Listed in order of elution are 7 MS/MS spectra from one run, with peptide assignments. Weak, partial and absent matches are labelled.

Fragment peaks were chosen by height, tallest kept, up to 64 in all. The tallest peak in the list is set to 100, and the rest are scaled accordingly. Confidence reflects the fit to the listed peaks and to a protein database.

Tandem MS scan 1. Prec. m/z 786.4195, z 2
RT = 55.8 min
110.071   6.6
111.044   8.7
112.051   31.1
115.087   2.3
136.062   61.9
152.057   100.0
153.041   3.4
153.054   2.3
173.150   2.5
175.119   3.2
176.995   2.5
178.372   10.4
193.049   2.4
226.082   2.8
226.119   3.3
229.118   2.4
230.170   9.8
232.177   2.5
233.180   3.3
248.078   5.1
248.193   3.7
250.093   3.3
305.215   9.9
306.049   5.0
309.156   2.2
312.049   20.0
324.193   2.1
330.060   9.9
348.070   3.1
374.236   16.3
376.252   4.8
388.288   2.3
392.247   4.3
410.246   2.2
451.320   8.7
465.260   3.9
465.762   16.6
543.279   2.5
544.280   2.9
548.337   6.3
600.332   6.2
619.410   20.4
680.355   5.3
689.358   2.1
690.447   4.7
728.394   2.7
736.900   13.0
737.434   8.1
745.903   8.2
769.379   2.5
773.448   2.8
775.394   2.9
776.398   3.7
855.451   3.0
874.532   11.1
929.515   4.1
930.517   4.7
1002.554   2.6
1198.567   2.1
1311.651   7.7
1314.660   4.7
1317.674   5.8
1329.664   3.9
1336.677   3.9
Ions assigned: y3 619.410 | y6 874.532 | tag ion 305.215 | y1 451.320 | parent-98^2 737.434 | b3-98 600.332 | b6-98 855.451
Sequence: [+304.2071]-PS[+79.9663]EPASAPK[+304.2071], probability 0.40

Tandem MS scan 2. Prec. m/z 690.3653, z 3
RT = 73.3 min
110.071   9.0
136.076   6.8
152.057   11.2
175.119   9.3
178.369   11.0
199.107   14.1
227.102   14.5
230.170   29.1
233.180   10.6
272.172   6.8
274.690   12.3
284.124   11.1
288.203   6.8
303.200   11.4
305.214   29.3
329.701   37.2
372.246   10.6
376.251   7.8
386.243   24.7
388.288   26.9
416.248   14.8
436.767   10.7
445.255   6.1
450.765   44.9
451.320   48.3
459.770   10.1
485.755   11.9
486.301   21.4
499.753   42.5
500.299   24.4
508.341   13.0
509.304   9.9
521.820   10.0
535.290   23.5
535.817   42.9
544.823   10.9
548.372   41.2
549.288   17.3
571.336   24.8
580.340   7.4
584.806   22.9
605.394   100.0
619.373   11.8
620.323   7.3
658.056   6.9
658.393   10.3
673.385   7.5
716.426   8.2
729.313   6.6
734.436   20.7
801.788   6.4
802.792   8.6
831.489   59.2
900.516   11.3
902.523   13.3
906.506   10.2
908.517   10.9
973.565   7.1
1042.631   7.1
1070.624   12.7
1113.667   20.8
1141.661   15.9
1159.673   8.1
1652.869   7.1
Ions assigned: y3 605.394 | y1 451.320 | y2 548.372 | tag ion 305.214 | y7^2 535.290 | b5 734.436 | b7-98 902.523 | y2^2 274.690 | y3^2 303.200 | b5-18 716.426 | b1 376.251 | b8-98 973.565 | immonium Y 136.076
Sequence: [+304.2071]-ASSLAS[+79.9663]VAEYTGPK[+304.2071], probability 0.80 or [+304.2071]-ASS[+79.9663]LASVAEYTGPK[+304.2071], probability 0.10

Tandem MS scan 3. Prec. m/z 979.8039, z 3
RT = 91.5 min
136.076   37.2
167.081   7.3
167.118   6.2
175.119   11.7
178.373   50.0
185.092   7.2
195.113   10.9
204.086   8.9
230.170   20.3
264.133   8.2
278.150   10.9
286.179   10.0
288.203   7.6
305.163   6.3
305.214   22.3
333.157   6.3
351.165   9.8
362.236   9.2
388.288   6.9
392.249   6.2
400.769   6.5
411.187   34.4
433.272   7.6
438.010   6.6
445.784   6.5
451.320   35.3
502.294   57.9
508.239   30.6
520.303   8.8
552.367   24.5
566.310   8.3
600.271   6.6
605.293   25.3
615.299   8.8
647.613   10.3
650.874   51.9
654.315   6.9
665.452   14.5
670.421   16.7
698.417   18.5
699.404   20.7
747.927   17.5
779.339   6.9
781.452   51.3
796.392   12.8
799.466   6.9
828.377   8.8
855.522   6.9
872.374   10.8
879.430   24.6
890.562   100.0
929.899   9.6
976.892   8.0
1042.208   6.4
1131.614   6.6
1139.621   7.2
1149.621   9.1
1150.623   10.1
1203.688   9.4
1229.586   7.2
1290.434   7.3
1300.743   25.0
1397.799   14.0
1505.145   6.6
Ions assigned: y5 890.562 | b3-98 502.294 | y9^2 650.874 | y1 451.320 | internal PPTD 411.187 | internal PPPTD 508.239 | internal PPPPTD 605.293 | y9 1300.743 | b6-18 879.430 | y2 552.367 | tag ion 305.214 | y10^2 699.404 | b5-98 698.417 | y11^2 747.927 | y3 665.452 | y10 1397.799 | b5 796.392 | internal PP 195.113 | y8 1203.688 | b1 362.236 | b2 433.272 | b6-98 799.466 | b3 600.271 | y5^2 445.784 | internal PP-28 167.118
Sequence: [+304.2071]-GAS[+79.9663]PVTPS[+79.9663]TT[+79.9663]PPPPTDPQLTK[+304.2071], probability 0.30 or [+304.2071]-GAS[+79.9663]PVT[+79.9663]PSTT[+79.9663]PPPPTDPQLTK[+304.2071], probability 0.30 or [+304.2071]-GAS[+79.9663]PVT[+79.9663]PS[+79.9663]TTPPPPTDPQLTK[+304.2071], probability 0.15 or [+304.2071]-GAS[+79.9663]PVTPST[+79.9663]T[+79.9663]PPPPTDPQLTK[+304.2071], probability 0.10

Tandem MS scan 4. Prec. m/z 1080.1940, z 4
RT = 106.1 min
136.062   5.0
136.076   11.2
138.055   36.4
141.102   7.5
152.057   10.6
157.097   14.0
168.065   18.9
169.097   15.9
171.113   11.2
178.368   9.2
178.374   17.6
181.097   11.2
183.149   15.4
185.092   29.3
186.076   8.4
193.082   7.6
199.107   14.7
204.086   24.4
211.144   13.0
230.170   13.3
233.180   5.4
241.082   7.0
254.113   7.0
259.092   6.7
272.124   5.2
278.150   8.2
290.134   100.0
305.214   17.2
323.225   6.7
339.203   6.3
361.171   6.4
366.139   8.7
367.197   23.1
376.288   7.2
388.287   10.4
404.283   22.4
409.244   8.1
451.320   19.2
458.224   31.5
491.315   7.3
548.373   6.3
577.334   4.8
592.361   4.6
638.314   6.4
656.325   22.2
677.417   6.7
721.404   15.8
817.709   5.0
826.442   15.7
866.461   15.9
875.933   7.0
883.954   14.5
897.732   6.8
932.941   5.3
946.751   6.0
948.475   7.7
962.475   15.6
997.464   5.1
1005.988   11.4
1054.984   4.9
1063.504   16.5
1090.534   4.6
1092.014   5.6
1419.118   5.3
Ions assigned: y3 290.134 | y5 458.224 | internal PS 185.092 | internal PTPA 367.197 | b1 404.283 | y7 656.325 | tag ion 305.214 | b14-98^2 1063.504 | y9 866.461 | internal AP 169.097 | b4 721.404 | b10-98^2 826.442 | b7-98 962.475 | internal PL-28 183.149 | internal PT 199.107 | b11-98^2 883.954 | internal PS-28 157.097 | internal PL 211.144 | b13-98^2 1005.988 | internal PT-28 171.113 | internal PT-18 181.097 | immonium Y 136.076 | internal PLPT 409.244 | b12-98^2 948.475 | y2 193.082 | internal AP-28 141.102 | b2 491.315 | a1 376.288 | internal EE-18 241.082 | internal EE 259.092 | y7-18 638.314 | y4 361.171 | b15-98^2 1092.014 | b11^2 932.941 | y3-18 272.124 | b12^2 997.464 | b13^2 1054.984 | internal PLPTPA 577.334 | b8-98 1090.534 | b3 592.361
Sequence: [+304.2071]-VSTEGS[+79.9663]DQEK[+304.2071]DEDDGS[+79.9663]ESEEEYS[+79.9663]APLPTPAPSS, probability 0.30 or [+304.2071]-VSTEGS[+79.9663]DQEK[+304.2071]DEDDGS[+79.9663]ES[+79.9663]EEEYSAPLPTPAPSS, probability 0.25 or [+304.2071]-VSTEGS[+79.9663]DQEK[+304.2071]DEDDGSES[+79.9663]EEEYS[+79.9663]APLPTPAPSS, probability 0.20 or [+304.2071]-VSTEGS[+79.9663]DQEK[+304.2071]DEDDGS[+79.9663]ESEEEY[+79.9663]SAPLPTPAPSS, probability 0.05

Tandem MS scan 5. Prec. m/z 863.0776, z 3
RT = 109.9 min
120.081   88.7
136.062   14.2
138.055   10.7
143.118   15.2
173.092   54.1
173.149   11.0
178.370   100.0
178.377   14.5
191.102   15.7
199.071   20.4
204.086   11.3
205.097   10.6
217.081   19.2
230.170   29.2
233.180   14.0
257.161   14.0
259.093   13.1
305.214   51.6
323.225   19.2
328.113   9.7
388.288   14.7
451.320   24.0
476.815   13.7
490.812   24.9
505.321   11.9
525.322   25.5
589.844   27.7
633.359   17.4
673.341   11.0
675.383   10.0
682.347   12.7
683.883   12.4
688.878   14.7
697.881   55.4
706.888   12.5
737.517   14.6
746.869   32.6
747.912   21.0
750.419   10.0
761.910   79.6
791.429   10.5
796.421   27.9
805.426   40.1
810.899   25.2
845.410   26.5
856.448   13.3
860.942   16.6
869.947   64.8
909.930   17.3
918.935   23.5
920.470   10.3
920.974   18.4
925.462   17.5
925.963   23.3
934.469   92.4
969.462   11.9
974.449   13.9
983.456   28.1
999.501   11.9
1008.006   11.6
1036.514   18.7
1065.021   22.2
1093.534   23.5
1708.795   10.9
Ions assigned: b11-98^2 934.469 | immonium F 120.081 | b8-98^2 761.910 | b10-98^2 869.947 | b7-98^2 697.881 | y2-18 173.092 | tag ion 305.214 | b9-98^2 805.426 | b7^2 746.869 | b11^2 983.456 | b5-98^2 589.844 | b9-18^2 845.410 | b4-98^2 525.322 | b8^2 810.899 | b3^2 490.812 | b10^2 918.935 | b15-98^2 1093.534 | b14-98^2 1065.021 | internal ES-18 199.071 | internal ES 217.081 | b13-98^2 1036.514 | b6-98^2 633.359 | b10-18^2 909.930 | y2 191.102 | b1 737.517 | b11-18^2 974.449 | internal EE 259.093 | b6^2 682.347 | b12-98^2 1008.006 | b6-18^2 673.341 | internal FG 205.097
Sequence: [+304.2071]-K[+304.2071]GWS[+79.9663]ESEQSEEFGGGIAT, probability 0.99
Residues whose order the peaks leave open: G2-W3, S4-S6, S9-E10, F12-I16, A17-T18

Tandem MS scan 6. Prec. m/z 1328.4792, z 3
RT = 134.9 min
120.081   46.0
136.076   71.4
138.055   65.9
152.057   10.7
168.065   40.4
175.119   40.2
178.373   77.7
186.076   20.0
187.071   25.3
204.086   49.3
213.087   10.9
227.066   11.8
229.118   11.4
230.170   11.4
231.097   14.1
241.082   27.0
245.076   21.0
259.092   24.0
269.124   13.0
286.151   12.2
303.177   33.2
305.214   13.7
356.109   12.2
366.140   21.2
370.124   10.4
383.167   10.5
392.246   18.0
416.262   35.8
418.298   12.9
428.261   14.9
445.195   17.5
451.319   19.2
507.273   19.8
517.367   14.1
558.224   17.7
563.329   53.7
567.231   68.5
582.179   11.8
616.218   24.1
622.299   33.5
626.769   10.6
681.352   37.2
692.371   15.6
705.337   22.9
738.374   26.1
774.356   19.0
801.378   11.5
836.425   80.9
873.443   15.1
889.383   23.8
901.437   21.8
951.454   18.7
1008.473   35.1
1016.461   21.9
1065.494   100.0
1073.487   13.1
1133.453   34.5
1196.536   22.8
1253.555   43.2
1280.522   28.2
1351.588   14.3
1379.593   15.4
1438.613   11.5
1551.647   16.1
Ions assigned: y10 1065.494 | y7 836.425 | y4 563.329 | immonium F 120.081 | y12 1253.555 | y1 175.119 | y3 416.262 | y9 1008.473 | b3 622.299 | y2 303.177 | b4-98 705.337 | y11 1196.536 | b2 507.273 | y8 951.454 | b1 392.246 | y16-98 1551.647 | y5 692.371 | tag ion 305.214 | y2-17 286.151
Sequence: [+304.2071]-SDDT[+79.9663]S[+79.9663]DEDFVEEAGEEDGGS[+79.9663]DGMGGDGSEFLQR, probability 0.90
Residues whose order the peaks leave open: T4-D21, G27-S28

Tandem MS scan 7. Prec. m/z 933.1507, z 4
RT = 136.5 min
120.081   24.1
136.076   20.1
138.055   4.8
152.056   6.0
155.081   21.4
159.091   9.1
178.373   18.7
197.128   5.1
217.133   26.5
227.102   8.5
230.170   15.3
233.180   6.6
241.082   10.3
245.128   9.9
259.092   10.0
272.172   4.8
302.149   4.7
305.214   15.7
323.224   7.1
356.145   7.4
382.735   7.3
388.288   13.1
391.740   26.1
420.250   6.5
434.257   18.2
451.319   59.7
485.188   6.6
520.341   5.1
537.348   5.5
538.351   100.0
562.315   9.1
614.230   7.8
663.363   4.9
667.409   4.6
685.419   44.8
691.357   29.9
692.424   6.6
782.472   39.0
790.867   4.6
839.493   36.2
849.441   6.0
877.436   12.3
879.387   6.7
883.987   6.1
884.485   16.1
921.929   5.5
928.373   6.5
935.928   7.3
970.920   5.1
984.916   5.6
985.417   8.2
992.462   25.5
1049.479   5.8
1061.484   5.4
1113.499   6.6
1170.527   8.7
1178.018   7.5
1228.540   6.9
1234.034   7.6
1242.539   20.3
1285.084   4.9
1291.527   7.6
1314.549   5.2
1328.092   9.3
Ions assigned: y2 538.351 | y1 451.319 | y3 685.419 | y4 782.472 | y5 839.493 | b3 691.357 | internal PF-28 217.133 | y4^2 391.740 | b5 992.462 | immonium F 120.081 | internal GP 155.081 | b1 434.257 | tag ion 305.214 | b4 877.436 | internal EE-18 241.082 | internal EE 259.092 | internal PF 245.128 | immonium W 159.091 | b2 562.315 | internal PE 227.102 | internal PEEEE 614.230 | internal PEE 356.145 | y4-18^2 382.735 | internal PEEE 485.188 | y5^2 420.250 | a4 849.441 | b6-98 1061.484 | y2-18 520.341 | a3 663.363 | internal GPF 302.149 | y3-18 667.409
Sequence: [+304.2071]-EQEWDS[+79.9663]S[+79.9663]S[+79.9663]DGTERLPEEEEIGPFSK[+304.2071], probability 0.40 or [+304.2071]-EQEWDS[+79.9663]SS[+79.9663]DGT[+79.9663]ERLPEEEEIGPFSK[+304.2071], probability 0.15 or [+304.2071]-EQEWDSS[+79.9663]S[+79.9663]DGT[+79.9663]ERLPEEEEIGPFSK[+304.2071], probability 0.15 or [+304.2071]-EQEWDS[+79.9663]S[+79.9663]SDGT[+79.9663]ERLPEEEEIGPFSK[+304.2071], probability 0.15

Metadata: The origin of the sample is Mus musculus. Sample conditions: material: pancreas tissue; extract: phosphopeptide enrichment (Fe-NTA). The peptides come from proteins digested with trypsin. Fragmentation: HCD; instrument: Orbitrap Fusion Lumos.